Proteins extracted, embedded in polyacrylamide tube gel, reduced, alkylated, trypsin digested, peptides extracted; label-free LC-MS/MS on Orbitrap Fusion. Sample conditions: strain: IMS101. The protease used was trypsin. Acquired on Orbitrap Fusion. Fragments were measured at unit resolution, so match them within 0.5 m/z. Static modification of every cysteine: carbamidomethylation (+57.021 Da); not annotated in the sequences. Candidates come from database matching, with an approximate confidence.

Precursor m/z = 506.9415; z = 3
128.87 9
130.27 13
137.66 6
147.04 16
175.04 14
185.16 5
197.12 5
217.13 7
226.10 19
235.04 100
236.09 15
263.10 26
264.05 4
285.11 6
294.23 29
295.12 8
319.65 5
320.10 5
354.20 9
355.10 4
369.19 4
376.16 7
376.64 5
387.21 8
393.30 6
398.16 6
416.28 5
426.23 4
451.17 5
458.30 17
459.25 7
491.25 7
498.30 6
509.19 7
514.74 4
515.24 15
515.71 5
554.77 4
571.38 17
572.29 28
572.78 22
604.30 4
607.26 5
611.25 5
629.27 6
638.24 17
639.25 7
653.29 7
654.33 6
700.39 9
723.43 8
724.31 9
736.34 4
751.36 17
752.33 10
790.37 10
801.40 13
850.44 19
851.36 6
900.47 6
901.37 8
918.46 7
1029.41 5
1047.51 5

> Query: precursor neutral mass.
Taking the proton mass 1.00728 off the m/z and then multiplying by 3 gives 1517.803 Da.

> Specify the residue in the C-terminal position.
K (lysine).

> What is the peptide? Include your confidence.
1. DFLPQQHFLVFK, probability 99%

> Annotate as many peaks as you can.
- 147.04: y1
- 197.12: y3++
- 235.04: a2
- 263.10: b2
- 294.23: y2
- 393.30: y3
- 572.29: y9++
- 653.29: y5
- 790.37: y6
- 901.37: y7-NH3
- 918.46: y7

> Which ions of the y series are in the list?
y1, y2, y3, y5, y6, y7 and y9.